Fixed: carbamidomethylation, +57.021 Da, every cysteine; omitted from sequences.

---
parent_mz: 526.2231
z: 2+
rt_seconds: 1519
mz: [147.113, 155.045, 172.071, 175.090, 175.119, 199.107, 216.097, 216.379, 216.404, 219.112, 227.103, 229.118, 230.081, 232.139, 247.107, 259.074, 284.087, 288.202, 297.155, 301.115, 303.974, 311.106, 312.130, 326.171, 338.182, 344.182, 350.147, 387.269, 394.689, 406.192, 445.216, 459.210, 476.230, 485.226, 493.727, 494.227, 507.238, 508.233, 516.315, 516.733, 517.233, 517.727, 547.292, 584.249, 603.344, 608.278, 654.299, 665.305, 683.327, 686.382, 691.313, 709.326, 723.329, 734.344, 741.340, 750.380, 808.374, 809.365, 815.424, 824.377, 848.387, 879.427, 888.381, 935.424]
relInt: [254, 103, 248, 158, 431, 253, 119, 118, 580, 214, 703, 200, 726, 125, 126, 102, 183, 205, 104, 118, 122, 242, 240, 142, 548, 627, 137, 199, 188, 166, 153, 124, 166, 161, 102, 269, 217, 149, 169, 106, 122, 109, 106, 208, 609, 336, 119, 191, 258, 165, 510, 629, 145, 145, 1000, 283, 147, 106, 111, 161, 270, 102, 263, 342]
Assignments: 147.113 is y1; 406.192 is y4; 507.238 is y5; 654.299 is y6; 741.340 is y7; 888.381 is y8; 311.106 is b2; 723.329 is y7-18; 824.377 is y8-64; 247.107 is b2-64; 494.227 is precursor-64^2+
Peptide candidates:
1. YM(ox)SFTSGDK (very strong)
Modified residues: oxidation on M2 | Chemical formula: C45H66N10O17S | Theoretical neutral mass: 1050.4328 Da | Precursor mass error: -1.1 ppm | Matched intensity: 19% | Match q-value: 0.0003 | Protein match: Serine/threonine-protein kinase PAK 3 (PAK3, A0A3Q1LSY0) | Residues: 173-181 | Taxon: Bos taurus | Measured neutral mass: 1050.432 Da | Order not shown by the fragments: S6-D8
Apparently also in the isolation window: SSHPAQTPEV, 2+, precursor 526.75. Ions: 312.130 is b3; 344.182 is y3; 608.278 is b6; 709.326 is b7; 935.424 is b9

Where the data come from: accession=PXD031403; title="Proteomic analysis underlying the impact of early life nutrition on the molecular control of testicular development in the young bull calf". The sample originates from Bos taurus. Sample details: material: testes parenchyma. Digested with trypsin. Mass spectrometer Q Exactive, fragmentation HCD.